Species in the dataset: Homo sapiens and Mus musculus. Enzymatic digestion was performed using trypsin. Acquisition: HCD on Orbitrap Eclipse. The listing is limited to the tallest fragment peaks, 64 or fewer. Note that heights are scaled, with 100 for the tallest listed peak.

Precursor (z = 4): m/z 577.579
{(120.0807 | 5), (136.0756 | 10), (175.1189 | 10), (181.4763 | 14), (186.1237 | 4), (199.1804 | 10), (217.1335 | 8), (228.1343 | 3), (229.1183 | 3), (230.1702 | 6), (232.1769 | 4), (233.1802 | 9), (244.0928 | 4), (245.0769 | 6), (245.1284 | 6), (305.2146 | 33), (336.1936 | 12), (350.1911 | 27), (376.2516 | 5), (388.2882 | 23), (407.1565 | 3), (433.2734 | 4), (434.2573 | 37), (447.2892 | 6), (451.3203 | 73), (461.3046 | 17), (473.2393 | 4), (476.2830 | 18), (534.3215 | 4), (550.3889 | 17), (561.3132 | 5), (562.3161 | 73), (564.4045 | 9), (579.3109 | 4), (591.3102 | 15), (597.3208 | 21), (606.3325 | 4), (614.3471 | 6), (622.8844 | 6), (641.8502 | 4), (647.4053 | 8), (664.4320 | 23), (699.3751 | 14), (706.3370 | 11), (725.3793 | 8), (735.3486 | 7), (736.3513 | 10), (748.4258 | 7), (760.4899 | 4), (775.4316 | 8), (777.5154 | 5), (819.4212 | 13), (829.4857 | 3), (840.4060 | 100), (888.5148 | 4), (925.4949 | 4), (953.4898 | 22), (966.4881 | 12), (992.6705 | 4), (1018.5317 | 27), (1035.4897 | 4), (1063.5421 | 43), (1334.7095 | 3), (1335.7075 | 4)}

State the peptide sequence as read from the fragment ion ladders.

The precursor, m/z 577.579 with charge state 4+, has neutral mass 2306.287 Da.

y ions in order from the C-terminus, measured from water plus a proton (19.018):
y1 175.1189: +156.1011 = R
y? 476.2830: +301.1641 = a stretch that the mass alone does not identify
y? 591.3102: +115.0272 = D
y? 706.3370: +115.0268 = D
y? 819.4212: +113.0842 = L/I
y? 966.4881: +147.0669 = F
y? 1063.5421: +97.0540 = P
From the last y ion to the intact peptide (MH+): 1243.75 = a stretch that the mass alone does not identify

b fragments, read from the N-terminus, starting with one proton (1.007):
b1 376.2516: +375.2443 = A with the terminal +304.21
b2 447.2892: +71.0376 = A
b3 562.3161: +115.0269 = D
b4 699.3751: +137.0590 = H

b 699.3751 plus y 1063.5421 differs from the neutral mass plus two protons by 545.38 = a gap that may be K(+304.21) + L/I (this step gives no order)

The steps fix [+304.2071]-AADH(545.38 Da)PFLDD(301.1641 Da)R, where a mass stands for residues that they leave open. Any L could be I.

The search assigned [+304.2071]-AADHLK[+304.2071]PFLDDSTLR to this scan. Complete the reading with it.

The gap of 545.38 is LK[+304.2071], calculated 545.386.
The gap of 301.1641 is STL, calculated 301.164.
Total: 2306.288 Da calculated, 2306.287 Da from the precursor.

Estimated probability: 0.99
Annotated peaks:
175.1189 y1
476.2830 y4
591.3102 y5
706.3370 y6
819.4212 y7
966.4881 y8
1063.5421 y9
748.4258 y10²⁺
376.2516 b1
447.2892 b2
562.3161 b3
699.3751 b4
350.1911 b4²⁺
622.8844 b6²⁺
186.1237 y3-H2O²⁺
534.3215 a3
473.2393 internal-PFLD
120.0807 immonium F
305.2146 intact tag